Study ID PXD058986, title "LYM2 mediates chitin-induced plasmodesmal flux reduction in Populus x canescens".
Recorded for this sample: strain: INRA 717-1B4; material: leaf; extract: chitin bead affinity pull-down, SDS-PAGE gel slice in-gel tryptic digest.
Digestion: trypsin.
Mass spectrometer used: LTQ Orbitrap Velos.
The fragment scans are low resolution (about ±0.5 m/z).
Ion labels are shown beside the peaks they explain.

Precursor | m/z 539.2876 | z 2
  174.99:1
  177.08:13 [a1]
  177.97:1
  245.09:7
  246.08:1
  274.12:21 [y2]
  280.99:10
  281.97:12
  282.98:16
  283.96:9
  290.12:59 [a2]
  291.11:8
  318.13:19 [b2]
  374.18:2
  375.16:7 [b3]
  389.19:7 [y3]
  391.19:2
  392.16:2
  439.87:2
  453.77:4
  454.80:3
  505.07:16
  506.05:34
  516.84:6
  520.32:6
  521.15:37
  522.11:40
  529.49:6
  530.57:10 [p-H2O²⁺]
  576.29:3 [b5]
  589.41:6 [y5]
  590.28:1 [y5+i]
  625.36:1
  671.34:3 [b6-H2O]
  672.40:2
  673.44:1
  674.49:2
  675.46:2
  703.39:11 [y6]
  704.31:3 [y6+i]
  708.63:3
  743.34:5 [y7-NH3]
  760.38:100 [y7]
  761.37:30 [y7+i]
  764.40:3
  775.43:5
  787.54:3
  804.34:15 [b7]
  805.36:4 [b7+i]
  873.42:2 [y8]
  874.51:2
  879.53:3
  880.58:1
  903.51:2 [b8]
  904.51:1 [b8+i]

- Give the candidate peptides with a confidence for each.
  [Carbamidomethyl]-FIGNSIDVR
Est. probability: 85%
Not ruled out: -

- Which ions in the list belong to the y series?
  y2, y3, y5, y6, y7 and y8.

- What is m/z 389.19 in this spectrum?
  m/z 389.19 is due to y3, that is, the last 3 residues (DVR), charge 1+.

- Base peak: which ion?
  At m/z 760.38: y7, corresponding to the last 7 residues (GNSIDVR), charge 1+.

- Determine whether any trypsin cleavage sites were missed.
  No missed sites.